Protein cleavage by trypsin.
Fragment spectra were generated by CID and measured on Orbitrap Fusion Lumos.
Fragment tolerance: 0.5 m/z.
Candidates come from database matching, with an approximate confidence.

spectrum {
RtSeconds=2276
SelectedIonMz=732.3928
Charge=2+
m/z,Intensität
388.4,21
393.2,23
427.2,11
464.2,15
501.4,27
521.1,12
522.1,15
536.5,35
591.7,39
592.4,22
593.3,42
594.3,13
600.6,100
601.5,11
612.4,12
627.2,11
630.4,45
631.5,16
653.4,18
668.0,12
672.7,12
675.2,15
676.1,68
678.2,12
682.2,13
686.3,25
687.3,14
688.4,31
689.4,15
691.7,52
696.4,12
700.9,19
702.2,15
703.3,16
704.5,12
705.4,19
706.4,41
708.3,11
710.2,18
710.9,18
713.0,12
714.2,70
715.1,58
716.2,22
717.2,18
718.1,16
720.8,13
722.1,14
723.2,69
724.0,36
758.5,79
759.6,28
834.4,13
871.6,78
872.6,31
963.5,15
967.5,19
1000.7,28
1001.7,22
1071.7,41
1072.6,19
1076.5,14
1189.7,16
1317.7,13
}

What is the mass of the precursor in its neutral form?
It is 1462.771 Da, since (m/z − 1.00728) × 2 gives that value.

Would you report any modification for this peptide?
Yes, this peptide carries trioxidation on C2.

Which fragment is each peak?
{"388.4": "y3", "501.4": "y4", "630.4": "y5", "758.5": "y6", "871.6": "y7", "1000.7": "y8", "1071.7": "y9", "536.5": "y9++", "600.6": "y10++", "676.1": "y11++", "393.2": "b3", "464.2": "b4", "593.3": "b5", "706.4": "b6", "834.4": "b7", "963.5": "b8", "1076.5": "b9", "1189.7": "b10", "1317.7": "b11", "612.4": "y5-H2O", "688.4": "b6-H2O", "723.2": "parent-H2O++", "594.3": "b5 iso1", "631.5": "y5 iso1", "759.6": "y6 iso1", "872.6": "y7 iso1", "1001.7": "y8 iso1", "1072.6": "y9 iso1"}

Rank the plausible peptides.
LC[+47.9847]QAELKELLQK, 90%